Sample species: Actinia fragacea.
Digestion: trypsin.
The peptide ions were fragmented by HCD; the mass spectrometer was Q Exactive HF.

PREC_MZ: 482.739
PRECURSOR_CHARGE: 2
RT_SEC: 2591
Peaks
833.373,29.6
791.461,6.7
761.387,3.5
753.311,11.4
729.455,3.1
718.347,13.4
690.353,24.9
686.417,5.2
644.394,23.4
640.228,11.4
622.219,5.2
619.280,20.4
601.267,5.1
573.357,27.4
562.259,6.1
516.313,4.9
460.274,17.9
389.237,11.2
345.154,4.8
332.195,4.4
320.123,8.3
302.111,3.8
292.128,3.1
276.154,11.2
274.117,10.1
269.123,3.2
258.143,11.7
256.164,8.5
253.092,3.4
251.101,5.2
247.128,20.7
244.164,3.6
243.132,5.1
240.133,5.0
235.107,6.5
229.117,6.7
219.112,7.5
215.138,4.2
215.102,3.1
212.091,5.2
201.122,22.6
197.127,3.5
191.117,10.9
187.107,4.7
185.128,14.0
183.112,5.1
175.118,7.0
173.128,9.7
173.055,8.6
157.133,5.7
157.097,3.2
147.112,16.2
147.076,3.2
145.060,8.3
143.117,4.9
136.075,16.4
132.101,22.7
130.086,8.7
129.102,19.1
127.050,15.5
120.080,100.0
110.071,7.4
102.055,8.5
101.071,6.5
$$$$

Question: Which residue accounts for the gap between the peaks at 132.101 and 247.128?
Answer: The match is aspartate (D): gap 115.027, residue mass 115.027.

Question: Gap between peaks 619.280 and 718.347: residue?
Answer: The residue mass of valine (V) is 99.068, which matches the gap of 99.067.

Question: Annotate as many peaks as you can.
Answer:
* 102.055 = a1
* 120.080 = F immonium
* 132.101 = y1
* 229.117 = y2-H2O
* 247.128 = y2
* 269.123 = b2-NH3
* 562.259 = b4
* 601.267 = b5-H2O
* 619.280 = b5
* 690.353 = a6
* 718.347 = b6
* 833.373 = b7

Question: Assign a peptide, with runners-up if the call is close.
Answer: ERFEGVDI - very likely, 95%

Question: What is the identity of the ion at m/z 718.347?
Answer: m/z 718.347 is due to b6, that is, the first 6 residues (ERFEGV), charge 1+.